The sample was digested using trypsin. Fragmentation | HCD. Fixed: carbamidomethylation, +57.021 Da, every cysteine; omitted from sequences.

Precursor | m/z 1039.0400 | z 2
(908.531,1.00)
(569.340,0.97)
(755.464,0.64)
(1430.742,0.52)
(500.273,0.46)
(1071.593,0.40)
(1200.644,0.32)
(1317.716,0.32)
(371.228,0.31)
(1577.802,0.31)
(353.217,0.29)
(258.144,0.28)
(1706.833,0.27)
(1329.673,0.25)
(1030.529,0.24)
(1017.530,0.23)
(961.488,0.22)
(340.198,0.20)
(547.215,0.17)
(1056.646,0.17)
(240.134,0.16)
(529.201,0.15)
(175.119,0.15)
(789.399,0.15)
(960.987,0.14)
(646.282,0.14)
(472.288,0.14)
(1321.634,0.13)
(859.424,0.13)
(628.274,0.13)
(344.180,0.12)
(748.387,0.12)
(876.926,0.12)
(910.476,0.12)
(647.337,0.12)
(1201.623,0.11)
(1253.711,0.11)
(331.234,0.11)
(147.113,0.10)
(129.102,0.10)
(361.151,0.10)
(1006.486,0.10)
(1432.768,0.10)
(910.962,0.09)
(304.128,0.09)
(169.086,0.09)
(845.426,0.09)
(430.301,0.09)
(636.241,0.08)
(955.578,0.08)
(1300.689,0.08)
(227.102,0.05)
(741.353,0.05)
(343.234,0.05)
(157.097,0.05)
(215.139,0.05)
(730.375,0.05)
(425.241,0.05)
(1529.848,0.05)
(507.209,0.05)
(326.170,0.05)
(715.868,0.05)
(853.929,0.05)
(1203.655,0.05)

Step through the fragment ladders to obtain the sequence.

Precursor at m/z 1039.0400 and 2+, hence neutral mass 2076.065 Da.

y fragments, read from the C-terminus, starting with one water and one proton (19.018):
y1 175.119: +156.101 = R
y? 472.288: +297.169 = residues left unassigned
y? 569.340: +97.052 = P
y? 908.531: +339.191 = residues left unassigned
y? 1071.593: +163.062 = Y
y? 1200.644: +129.051 = E
y? 1329.673: +129.029 = E
y? 1577.802: +248.129 = perhaps F + T (order unknown)
y? 1706.833: +129.031 = E
Going from the last y ion to the whole peptide (MH+): 370.24 = residues left unassigned

Stepping through the b ions from the N-terminus, beginning from a proton (1.007):
b? 157.097: +156.090 = perhaps R, or G + V (order unknown)
b? 258.144: +101.047 = T
b? 371.228: +113.084 = L/I
b? 500.273: +129.045 = E
b? 647.337: +147.064 = F
b? 748.387: +101.050 = T
b? 1006.486: +258.099 = perhaps E + E

From these steps alone: <gap 156.090>TLEFTEEY<gap 339.191>P<gap 297.169>R. Read L as L or I.

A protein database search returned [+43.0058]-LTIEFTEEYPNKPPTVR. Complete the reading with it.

Gap 156.090 -> [+43.0058]-L (156.090)
Gap 339.191 -> PNK (339.191)
Gap 297.169 -> PTV (297.169)
Its calculated mass is 2076.053 Da, and the precursor gives 2076.065.

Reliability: confident, 99%
Interpreted peaks: a1 (129.102), b1 (157.097), y1 (175.119), int(TI) (215.139), b2-H2O (240.134), b2 (258.144), int(TIE-H2O) (326.170), int(PNK) (340.198), a3 (343.234), int(TIE) (344.180), b3-H2O (353.217), b3 (371.228), y4 (472.288), b4 (500.273), int(EFTE) (507.209), y5 (569.340), b5 (647.337), y12²⁺ (715.868), b6-H2O (730.375), b6 (748.387), y13²⁺ (789.399), y14²⁺ (853.929), b7-H2O (859.424), y8 (908.531), y15²⁺ (910.476), y16²⁺ (960.987), y16²⁺ 13C (961.488), b8 (1006.486), p-NH3²⁺ (1030.529), y9 (1071.593), y10 (1200.644), y11 (1329.673), y12 (1430.742), y13 (1577.802), y14 (1706.833)